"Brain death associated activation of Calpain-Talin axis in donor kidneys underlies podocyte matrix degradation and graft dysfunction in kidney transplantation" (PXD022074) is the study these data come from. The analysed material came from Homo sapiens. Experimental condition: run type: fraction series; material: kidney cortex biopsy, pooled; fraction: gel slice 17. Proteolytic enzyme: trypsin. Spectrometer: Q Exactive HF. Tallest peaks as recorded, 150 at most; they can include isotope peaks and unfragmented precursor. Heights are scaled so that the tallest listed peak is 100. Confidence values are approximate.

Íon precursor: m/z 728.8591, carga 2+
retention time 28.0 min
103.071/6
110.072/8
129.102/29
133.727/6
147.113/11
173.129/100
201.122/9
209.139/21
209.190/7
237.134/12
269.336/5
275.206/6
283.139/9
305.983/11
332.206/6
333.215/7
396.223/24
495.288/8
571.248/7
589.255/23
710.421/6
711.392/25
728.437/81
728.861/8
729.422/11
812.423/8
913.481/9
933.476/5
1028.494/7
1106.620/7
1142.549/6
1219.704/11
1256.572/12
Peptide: SINNDTTYC(+57.02)IKK, confident, 99%
Precursor mass error: +0.6 ppm | Matched intensity: 43% | Bond coverage: 8 of 11 | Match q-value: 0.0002 | Measured neutral mass: 1455.704 Da | Stretches of unproven order: S1-I2, Y8-I10
Assignments: 173.129 is a2; 129.102 is y1-H2O; 711.392 is y5; 1256.572 is y10; 147.113 is y1; 913.481 is y7; 201.122 is b2; 812.423 is y6; 1028.494 is y8; 1142.549 is y9; 275.206 is y2